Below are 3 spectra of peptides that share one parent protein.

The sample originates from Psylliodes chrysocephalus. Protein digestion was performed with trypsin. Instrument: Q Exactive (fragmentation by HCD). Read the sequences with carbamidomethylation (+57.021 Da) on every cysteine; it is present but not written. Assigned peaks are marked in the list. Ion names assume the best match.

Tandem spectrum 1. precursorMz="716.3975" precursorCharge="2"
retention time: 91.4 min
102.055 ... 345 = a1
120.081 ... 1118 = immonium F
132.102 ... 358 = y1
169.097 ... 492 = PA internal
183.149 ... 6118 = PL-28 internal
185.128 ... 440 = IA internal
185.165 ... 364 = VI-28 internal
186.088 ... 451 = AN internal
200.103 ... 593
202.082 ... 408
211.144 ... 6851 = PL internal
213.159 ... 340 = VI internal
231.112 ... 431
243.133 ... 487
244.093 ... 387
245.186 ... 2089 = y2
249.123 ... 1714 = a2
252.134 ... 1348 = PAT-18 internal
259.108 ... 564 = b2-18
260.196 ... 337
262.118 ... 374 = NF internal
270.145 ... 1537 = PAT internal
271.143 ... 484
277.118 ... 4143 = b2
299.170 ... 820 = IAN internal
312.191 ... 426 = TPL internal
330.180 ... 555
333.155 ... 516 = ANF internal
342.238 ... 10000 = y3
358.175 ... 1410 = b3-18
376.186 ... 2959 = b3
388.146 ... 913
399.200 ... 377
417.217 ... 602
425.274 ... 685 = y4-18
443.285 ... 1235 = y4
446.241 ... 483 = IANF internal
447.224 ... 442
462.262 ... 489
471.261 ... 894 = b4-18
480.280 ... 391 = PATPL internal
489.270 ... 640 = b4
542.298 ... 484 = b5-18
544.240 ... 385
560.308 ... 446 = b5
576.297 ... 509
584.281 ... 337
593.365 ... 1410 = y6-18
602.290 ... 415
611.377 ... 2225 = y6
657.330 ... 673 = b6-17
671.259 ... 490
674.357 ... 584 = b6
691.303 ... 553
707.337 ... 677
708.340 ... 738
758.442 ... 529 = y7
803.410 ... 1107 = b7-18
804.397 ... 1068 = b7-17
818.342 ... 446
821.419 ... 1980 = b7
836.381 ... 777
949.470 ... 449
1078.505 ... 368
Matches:
* EFVIANFPATPLL [99%]

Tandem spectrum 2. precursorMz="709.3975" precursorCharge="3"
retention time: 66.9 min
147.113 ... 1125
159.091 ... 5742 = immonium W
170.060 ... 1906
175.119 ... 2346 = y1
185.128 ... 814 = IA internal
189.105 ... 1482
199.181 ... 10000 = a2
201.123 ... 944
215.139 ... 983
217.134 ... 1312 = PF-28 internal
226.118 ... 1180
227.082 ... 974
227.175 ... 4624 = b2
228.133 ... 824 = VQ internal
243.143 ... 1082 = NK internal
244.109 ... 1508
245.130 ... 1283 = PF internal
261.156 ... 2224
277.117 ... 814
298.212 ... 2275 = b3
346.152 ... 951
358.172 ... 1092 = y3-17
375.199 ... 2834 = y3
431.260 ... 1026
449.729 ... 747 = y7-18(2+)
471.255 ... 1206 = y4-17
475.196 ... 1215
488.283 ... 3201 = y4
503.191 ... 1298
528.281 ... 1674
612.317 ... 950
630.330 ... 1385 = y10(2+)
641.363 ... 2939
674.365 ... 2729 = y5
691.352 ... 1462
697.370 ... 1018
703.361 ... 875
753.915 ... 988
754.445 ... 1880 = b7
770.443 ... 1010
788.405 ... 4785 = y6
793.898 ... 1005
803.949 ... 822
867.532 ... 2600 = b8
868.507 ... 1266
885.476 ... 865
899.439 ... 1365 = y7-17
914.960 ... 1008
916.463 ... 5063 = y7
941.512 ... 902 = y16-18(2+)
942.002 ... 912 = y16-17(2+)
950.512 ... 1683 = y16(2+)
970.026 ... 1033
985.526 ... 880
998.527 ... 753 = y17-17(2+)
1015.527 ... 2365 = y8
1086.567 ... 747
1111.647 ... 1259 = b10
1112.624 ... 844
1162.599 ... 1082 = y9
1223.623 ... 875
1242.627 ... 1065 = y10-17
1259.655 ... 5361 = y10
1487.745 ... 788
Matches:
* LIAVNKDIPFVQNWIAER [99%]

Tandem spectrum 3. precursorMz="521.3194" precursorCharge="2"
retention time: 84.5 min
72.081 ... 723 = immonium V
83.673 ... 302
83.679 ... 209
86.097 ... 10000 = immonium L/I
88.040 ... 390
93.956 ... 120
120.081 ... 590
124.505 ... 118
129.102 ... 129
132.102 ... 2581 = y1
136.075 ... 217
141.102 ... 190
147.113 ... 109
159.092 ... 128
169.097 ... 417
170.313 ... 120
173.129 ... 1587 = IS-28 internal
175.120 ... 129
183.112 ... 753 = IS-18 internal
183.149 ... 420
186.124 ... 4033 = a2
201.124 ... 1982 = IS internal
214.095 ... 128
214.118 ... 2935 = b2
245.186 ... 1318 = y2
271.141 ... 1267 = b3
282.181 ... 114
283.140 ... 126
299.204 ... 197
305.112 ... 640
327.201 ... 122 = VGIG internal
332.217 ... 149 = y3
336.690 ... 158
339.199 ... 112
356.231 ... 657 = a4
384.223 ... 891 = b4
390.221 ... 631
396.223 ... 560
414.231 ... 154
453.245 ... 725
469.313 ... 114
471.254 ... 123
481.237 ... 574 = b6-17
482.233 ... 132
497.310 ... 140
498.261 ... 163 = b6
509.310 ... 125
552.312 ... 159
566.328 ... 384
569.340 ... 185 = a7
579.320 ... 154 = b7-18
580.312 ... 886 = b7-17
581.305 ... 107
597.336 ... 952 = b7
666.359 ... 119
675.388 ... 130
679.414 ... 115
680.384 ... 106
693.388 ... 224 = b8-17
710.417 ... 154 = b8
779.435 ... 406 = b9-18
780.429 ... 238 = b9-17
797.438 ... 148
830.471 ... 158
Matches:
* NVGIGGVISLL [99%]

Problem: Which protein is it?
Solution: ATP-citrate synthase (PSYICH_LOCUS3022, A0A9P0CK62).

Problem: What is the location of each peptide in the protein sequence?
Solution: LIAVNKDIPFVQNWIAER (70-87), NVGIGGVISLL (864-874), EFVIANFPATPLL (990-1002).

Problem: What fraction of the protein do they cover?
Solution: 42 of the 1101 residues, or 4%.